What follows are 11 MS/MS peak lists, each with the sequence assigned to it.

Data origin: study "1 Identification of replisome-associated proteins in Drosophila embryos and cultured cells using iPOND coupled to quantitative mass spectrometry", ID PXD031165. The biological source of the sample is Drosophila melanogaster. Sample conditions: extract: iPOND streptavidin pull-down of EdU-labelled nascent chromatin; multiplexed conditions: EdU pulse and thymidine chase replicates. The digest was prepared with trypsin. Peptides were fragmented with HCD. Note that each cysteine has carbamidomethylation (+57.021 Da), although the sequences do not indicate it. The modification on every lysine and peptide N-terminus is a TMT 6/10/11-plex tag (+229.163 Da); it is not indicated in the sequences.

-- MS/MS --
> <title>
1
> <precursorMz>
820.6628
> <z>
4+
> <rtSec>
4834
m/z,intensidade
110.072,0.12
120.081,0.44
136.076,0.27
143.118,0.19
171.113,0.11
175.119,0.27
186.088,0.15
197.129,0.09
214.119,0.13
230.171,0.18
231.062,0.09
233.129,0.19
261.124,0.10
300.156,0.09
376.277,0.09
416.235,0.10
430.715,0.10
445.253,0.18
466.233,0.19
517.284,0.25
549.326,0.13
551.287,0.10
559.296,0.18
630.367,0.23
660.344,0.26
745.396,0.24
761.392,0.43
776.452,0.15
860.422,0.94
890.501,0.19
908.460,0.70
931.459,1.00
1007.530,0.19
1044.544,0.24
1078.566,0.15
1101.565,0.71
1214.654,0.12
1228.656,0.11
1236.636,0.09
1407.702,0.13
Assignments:
- y1 +R, 175.119
- y5, 445.253
- y6 +N, 559.296
- y7 +T, 660.344
- y8 +T, 761.392
- y9 +F, 908.460
- y10 +V, 1007.530
- y11 +A, 1078.566
- y13 +GT, 1236.636
- y15 +GN, 1407.702
- b2 +AD, 416.235
- b3 +T, 517.284
- b4 +L, 630.367
- b5 +D, 745.396
- b6 +D, 860.422
- b7 +A, 931.459
- b8 +I, 1044.544
- b9 +G, 1101.565
- b10 +I, 1214.654
- int(IG-CO), 143.118
- int(IG), 171.113
- int(NA), 186.088
- int(VN), 214.119
- int(DD), 231.062
- int(PY-CO), 233.129
- int(PY), 261.124
- int(DAI), 300.156
- imm(F), 120.081
- imm(Y), 136.076
- intact tag, 230.171
Match: ADTLDDAIGIVNANPYGNGTAVFTTNGAAAR - very high
Formula: C138[13C]4H224N39[15N]O49
Theoretical neutral mass: 3278.6370 Da
Mass error: -4.6 ppm
Matched intensity: 87%
Observed mass: 3278.622 Da

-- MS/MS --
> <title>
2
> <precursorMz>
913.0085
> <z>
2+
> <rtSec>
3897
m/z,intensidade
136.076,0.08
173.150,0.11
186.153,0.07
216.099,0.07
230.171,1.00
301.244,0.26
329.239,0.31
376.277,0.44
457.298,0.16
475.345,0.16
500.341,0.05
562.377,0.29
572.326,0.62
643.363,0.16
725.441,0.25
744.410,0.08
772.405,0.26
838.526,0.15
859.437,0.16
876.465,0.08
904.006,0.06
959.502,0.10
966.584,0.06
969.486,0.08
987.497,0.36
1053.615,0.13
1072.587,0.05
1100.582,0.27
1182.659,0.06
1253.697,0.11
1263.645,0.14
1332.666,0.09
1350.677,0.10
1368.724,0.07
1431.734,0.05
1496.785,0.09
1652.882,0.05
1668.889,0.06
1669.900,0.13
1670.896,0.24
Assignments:
- y1 +K, 376.277
- y2 +V, 475.345
- y3 +S, 562.377
- y4 +Y, 725.441
- y5 +L, 838.526
- y6 +Q, 966.584
- y7 +S, 1053.615
- y8 +E, 1182.659
- y9 +A, 1253.697
- y10 +D, 1368.724
- y11 +Q, 1496.785
- b1 +V, 329.239
- b2 +Q, 457.298
- b3 +D, 572.326
- b4 +A, 643.363
- b5 +E, 772.405
- b6 +S, 859.437
- b7 +Q, 987.497
- b8 +L, 1100.582
- b9 +Y, 1263.645
- b10 +S, 1350.677
- b7-H2O, 969.486
- b10-H2O, 1332.666
- b11-H2O, 1431.734
- a1, 301.244
- a5, 744.410
- a7, 959.502
- a8, 1072.587
- prec-H2O²⁺, 904.006
- int(SQ), 216.099
- imm(Y), 136.076
- intact tag, 230.171
Match: VQDAESQLYSVK - very high
Formula: C75[13C]8H135N17[15N]2O26
Theoretical neutral mass: 1824.0035 Da
Mass error: -0.6 ppm
Matched intensity: 89%
Observed mass: 1824.002 Da

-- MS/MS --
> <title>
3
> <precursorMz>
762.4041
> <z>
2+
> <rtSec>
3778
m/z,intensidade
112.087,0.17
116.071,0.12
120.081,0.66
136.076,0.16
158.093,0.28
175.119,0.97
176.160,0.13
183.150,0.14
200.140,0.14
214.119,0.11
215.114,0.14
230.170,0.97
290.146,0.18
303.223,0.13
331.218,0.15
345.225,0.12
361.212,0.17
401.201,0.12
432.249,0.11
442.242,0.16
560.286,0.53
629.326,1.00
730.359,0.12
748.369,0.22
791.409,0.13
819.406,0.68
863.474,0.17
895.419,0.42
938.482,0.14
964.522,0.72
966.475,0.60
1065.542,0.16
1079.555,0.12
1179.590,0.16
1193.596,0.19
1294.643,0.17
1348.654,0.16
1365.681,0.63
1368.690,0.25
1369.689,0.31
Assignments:
- y1 +R, 175.119
- y3 +LG, 345.225
- y8, 863.474
- y9 +T, 964.522
- y10 +D, 1079.555
- y11 +N, 1193.596
- b1 +T, 331.218
- b3 +ND, 560.286
- b5 +TS, 748.369
- b6 +A, 819.406
- b7 +F, 966.475
- b8 +V, 1065.542
- b9 +N, 1179.590
- y1-NH3, 158.093
- y2-NH3, 215.114
- y4-NH3, 442.242
- b5-H2O, 730.359
- a1, 303.223
- a6, 791.409
- a7, 938.482
- int(VN), 214.119
- imm(R-NH3), 112.087
- imm(F), 120.081
- intact tag, 230.170
Match: TNDTSAFVNLGR - very high
Formula: C62[13C]4H107N18[15N]O22
Theoretical neutral mass: 1522.7943 Da
Mass error: -0.4 ppm
Matched intensity: 65%
Protein: Large ribosomal subunit protein uL18m (mRpL18, Q9XY36)
Observed mass: 1522.794 Da

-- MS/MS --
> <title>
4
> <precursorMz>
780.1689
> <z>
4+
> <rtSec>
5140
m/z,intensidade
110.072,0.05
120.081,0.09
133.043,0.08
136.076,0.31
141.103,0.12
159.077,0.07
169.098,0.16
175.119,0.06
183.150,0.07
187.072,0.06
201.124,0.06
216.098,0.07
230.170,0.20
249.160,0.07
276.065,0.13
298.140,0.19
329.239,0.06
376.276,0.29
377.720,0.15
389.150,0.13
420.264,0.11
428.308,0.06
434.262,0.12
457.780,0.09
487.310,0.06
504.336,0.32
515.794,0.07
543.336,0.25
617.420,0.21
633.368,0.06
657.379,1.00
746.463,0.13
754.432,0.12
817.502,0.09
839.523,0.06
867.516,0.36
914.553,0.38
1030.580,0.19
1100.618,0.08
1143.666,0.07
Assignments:
- y1 +K, 376.276
- y2 +Q, 504.336
- y3 +L, 617.420
- y4 +E, 746.463
- y5 +A, 817.502
- y6 +P, 914.553
- y6²⁺, 457.780
- y8 +GE, 1100.618
- b1 +V, 329.239
- b2 +V, 428.308
- b3 +D, 543.336
- b4 +N, 657.379
- b5 +P, 754.432
- b6 +I, 867.516
- b7 +Y, 1030.580
- b8 +L, 1143.666
- y2-NH3, 487.310
- a6, 839.523
- int(PA-CO), 141.103
- int(AS), 159.077
- int(PA), 169.098
- int(GE), 187.072
- int(SL), 201.124
- int(GAS), 216.098
- int(CD), 276.065
- int(EPA), 298.140
- int(LCD), 389.150
- imm(C(cam)), 133.043
- imm(Y), 136.076
- intact tag, 230.170
Match: VVDNPIYLCDLGASLSAGEPAELQK - very high
Formula: C132[13C]8H227N31[15N]2O44S
Theoretical neutral mass: 3116.6469 Da
Mass error: -0.1 ppm
Matched intensity: 86%
Protein: Lon protease homolog, mitochondrial (Lon, Q7KUT2)
Observed mass: 3116.646 Da

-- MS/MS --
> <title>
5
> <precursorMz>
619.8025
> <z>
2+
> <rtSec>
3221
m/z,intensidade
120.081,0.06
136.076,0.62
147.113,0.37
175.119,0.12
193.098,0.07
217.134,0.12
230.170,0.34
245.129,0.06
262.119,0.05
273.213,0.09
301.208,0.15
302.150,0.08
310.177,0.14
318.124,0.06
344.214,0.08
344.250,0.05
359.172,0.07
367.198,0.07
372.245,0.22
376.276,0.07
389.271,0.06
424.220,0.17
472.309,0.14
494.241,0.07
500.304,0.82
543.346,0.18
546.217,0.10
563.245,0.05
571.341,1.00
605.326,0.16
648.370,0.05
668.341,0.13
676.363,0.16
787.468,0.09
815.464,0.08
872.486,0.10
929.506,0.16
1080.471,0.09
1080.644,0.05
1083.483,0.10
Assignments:
- y1 +R, 175.119
- y4 +PMC, 563.245
- b1 +N, 344.214
- b3 +FN, 605.326
- b4 +A, 676.363
- y2-NH3, 318.124
- y4-NH3, 546.217
- a4, 648.370
- imm(F), 120.081
- intact tag, 230.170
Match: NFNAPMCR - high
Formula: C49[13C]4H84N15[15N]O14S2
Theoretical neutral mass: 1237.5899 Da
Mass error: +0.5 ppm
Matched intensity: 18%
Observed mass: 1237.590 Da

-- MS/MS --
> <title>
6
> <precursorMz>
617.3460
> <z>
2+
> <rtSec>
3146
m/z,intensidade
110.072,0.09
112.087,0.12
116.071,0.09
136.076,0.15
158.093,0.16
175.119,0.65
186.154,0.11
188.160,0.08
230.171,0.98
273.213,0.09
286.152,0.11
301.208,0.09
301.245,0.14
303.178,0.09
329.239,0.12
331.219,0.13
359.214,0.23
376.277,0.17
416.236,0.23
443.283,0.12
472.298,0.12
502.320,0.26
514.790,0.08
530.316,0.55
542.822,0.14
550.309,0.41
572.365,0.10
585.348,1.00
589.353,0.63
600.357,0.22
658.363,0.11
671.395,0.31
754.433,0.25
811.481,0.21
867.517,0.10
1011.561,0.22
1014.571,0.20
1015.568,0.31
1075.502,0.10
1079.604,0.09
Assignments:
- y1 +R, 175.119
- y2 +Q, 303.178
- b1 +E, 359.214
- b2 +L, 472.298
- b3 +Q, 600.357
- b4 +A, 671.395
- y1-NH3, 158.093
- y2-NH3, 286.152
- y7-CH4SO, 811.481
- b5-CH4SO, 754.433
- b6-CH4SO, 867.517
- a1, 331.219
- a3, 572.365
- prec-CH4SO²⁺, 585.348
- imm(R-NH3), 112.087
- intact tag, 230.171
Match: ELQAM[Oxidation]LQR - very high
Formula: C49[13C]4H93N14[15N]O16S
Theoretical neutral mass: 1232.6750 Da
Mass error: +2.0 ppm
Matched intensity: 51%
Observed mass: 1232.677 Da

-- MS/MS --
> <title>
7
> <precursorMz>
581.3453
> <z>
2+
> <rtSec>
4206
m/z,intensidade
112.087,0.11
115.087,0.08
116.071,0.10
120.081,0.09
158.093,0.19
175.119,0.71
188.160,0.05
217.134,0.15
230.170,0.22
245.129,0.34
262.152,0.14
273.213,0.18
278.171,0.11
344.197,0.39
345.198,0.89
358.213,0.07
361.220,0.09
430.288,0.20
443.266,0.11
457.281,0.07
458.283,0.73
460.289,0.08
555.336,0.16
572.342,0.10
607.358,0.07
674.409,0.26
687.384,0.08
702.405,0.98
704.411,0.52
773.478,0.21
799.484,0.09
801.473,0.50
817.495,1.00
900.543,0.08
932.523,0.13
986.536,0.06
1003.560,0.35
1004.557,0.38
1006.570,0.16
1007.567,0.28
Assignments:
- y1 +R, 175.119
- y2 +S, 262.152
- y3 +V, 361.220
- y4 +V, 460.289
- y5 +F, 607.358
- y6 +P, 704.411
- y7 +L, 817.495
- b1 +D, 345.198
- b2 +L, 458.283
- b3 +P, 555.336
- b4 +F, 702.405
- b5 +V, 801.473
- b6 +V, 900.543
- y1-NH3, 158.093
- y3-NH3, 344.197
- y4-NH3, 443.266
- y6-NH3, 687.384
- y7-H2O, 799.484
- a2, 430.288
- a4, 674.409
- a5, 773.478
- prec-H2O²⁺, 572.342
- int(PF-CO), 217.134
- int(PF), 245.129
- int(LPF), 358.213
- int(LPFV), 457.281
- imm(R-NH3), 112.087
- imm(F), 120.081
- intact tag, 230.170
Match: DLPFVVSR - very high
Formula: C51[13C]4H89N12[15N]O14
Theoretical neutral mass: 1160.6756 Da
Mass error: +0.3 ppm
Matched intensity: 82%
Observed mass: 1160.676 Da

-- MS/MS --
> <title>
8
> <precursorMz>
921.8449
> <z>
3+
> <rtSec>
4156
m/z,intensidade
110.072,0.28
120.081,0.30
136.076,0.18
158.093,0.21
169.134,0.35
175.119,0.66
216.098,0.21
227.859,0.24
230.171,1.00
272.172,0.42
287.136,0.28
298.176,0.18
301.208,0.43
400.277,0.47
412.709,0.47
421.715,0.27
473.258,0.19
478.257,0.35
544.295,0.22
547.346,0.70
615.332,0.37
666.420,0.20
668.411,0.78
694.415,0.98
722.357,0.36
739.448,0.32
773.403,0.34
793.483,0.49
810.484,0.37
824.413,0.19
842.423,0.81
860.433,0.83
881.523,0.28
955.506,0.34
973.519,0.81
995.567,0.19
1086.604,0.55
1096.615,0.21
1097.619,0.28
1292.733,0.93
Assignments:
- y1 +R, 175.119
- y2 +P, 272.172
- y6, 668.411
- y7 +A, 739.448
- y8 +A, 810.484
- y9 +A, 881.523
- y10 +N, 995.567
- y11 +T, 1096.615
- y13 +PV, 1292.733
- b2 +QD, 473.258
- b3 +A, 544.295
- b4 +A, 615.332
- b6 +GT, 773.403
- b7 +S, 860.433
- b8 +I, 973.519
- b9 +L, 1086.604
- y1-NH3, 158.093
- b7-H2O, 842.423
- b8-H2O, 955.506
- int(TN), 216.098
- int(TNA), 287.136
- int(PVT), 298.176
- intact tag, 230.171
- y11 iso1, 1097.619
Match: QDAAGTSILVTNAPVTNAAAPSVIPR - very high
Formula: C117[13C]4H204N33[15N]O39
Theoretical neutral mass: 2762.5129 Da
Mass error: -0.0 ppm
Matched intensity: 63%
Observed mass: 2762.513 Da

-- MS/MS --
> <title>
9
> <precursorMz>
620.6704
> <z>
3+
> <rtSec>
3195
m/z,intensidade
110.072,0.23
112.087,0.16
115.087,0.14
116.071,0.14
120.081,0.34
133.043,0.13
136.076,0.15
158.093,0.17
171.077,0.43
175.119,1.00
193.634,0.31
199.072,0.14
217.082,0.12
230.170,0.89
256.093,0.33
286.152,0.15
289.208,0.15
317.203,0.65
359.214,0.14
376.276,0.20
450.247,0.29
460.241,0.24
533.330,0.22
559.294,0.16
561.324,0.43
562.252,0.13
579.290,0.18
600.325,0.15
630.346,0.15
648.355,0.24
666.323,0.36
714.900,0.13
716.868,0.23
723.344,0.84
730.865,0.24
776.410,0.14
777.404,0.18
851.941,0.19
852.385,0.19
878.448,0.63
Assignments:
- y1 +R, 175.119
- y4 +CLI, 561.324
- y6 +NT, 776.410
- b1 +E, 359.214
- b3 +AE, 559.294
- y1-NH3, 158.093
- imm(R-NH3), 112.087
- imm(C(cam)), 133.043
- intact tag, 230.170
Match: EAERQQLNTCLIR - high
Formula: C74[13C]4H135N24[15N]O25S
Theoretical neutral mass: 1858.9886 Da
Mass error: +0.4 ppm
Matched intensity: 28%
Protein: Probable peptidyl-tRNA hydrolase 2 (CG1307, O97067)
Observed mass: 1858.989 Da

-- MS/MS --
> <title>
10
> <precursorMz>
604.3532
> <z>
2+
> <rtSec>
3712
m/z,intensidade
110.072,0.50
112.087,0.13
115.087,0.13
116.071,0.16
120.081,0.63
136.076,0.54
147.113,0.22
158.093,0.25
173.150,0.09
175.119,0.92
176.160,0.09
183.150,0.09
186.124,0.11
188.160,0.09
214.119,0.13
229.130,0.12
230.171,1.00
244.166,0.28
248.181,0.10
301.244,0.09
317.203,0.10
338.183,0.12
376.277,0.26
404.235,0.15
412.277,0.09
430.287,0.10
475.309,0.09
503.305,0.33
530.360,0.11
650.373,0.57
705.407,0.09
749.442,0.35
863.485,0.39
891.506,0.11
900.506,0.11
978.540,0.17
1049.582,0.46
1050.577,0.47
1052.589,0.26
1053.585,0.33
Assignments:
- y1 +R, 175.119
- y6, 705.407
- y8 +SV, 891.506
- b1 +S, 317.203
- b2 +S, 404.235
- b3 +V, 503.305
- b4 +F, 650.373
- b5 +V, 749.442
- b6 +N, 863.485
- y1-NH3, 158.093
- y2-NH3, 229.130
- a3, 475.309
- imm(R-NH3), 112.087
- imm(F), 120.081
- intact tag, 230.171
Match: SSVFVNVAR - very high
Formula: C51[13C]4H91N14[15N]O15
Theoretical neutral mass: 1206.6924 Da
Mass error: -0.4 ppm
Matched intensity: 51%
Protein: Glyoxylate reductase/hydroxypyruvate reductase (CCG31673, Q9VII9)
Observed mass: 1206.692 Da

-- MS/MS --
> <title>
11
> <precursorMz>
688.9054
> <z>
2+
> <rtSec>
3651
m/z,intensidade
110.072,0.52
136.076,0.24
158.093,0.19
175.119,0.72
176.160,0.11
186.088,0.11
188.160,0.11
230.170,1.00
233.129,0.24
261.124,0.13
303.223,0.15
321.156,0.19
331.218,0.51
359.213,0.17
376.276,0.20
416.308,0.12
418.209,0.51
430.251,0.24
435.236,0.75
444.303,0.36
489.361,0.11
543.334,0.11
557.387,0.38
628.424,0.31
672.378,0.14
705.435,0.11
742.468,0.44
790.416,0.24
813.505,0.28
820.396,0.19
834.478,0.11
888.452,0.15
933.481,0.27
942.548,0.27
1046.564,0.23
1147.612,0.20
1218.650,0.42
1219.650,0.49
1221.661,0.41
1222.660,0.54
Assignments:
- y1 +K, 376.276
- y2 +L, 489.361
- y4 +SE, 705.435
- y5 +E, 834.478
- b1 +E, 359.213
- b2 +A, 430.251
- b3 +I, 543.334
- b4 +E, 672.378
- b6 +SE, 888.452
- a1, 331.218
- intact tag, 230.170
Match: EAIESELK - very high
Formula: C55[13C]8H107N11[15N]2O20
Theoretical neutral mass: 1375.7964 Da
Mass error: -0.1 ppm
Matched intensity: 24%
Protein: ALG-2 interacting protein X (ALiX, Q9VB05)
Observed mass: 1375.796 Da